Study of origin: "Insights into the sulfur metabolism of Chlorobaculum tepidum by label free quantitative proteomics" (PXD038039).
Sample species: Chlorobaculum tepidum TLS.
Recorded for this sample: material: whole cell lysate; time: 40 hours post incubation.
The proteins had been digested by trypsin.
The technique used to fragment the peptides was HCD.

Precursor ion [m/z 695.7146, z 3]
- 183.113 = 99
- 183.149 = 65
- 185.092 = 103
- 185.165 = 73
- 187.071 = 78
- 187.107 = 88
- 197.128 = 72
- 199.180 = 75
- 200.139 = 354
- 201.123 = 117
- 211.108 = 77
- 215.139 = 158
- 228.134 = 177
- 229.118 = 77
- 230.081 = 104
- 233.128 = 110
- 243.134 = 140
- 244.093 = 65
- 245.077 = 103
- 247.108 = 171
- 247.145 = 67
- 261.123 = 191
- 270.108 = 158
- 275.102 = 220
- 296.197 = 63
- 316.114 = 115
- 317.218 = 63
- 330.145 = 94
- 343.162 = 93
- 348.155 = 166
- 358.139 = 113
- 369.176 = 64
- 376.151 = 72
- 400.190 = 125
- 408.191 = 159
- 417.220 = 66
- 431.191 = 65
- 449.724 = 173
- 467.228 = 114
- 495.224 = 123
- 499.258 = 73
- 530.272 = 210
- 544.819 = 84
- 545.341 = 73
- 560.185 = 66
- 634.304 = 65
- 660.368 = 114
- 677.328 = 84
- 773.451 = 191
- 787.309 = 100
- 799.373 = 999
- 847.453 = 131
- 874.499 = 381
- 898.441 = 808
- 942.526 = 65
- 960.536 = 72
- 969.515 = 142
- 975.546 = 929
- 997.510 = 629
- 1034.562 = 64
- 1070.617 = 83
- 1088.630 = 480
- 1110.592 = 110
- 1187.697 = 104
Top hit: RFPEPGDVVLTTIDRLEK
Estimated confidence: almost certain
PTMs: none
Formula: C93H153N25O29
Matched intensity: 61%
Bond coverage: 9 of 17
Protein match: Membrane protein, putative (CT0363, Q8KFG3)
Neutral mass: 2084.122 Da
Marked peaks: 545.341: y4; 660.368: y5; 773.451: y6; 874.499: y7; 975.546: y8; 1088.630: y9; 544.819: y9++; 1187.697: y10; 530.272: b4; 799.373: b7; 400.190: b7++; 898.441: b8; 449.724: b8++; 997.510: b9; 499.258: b9++; 1110.592: b10; 1070.617: y9-H2O; 969.515: a9; 197.128: internal LT-H2O; 201.123: internal ID-CO; 215.139: internal LT; 229.118: internal ID; 243.134: internal LE; 270.108: internal PGD; 369.176: internal PGDV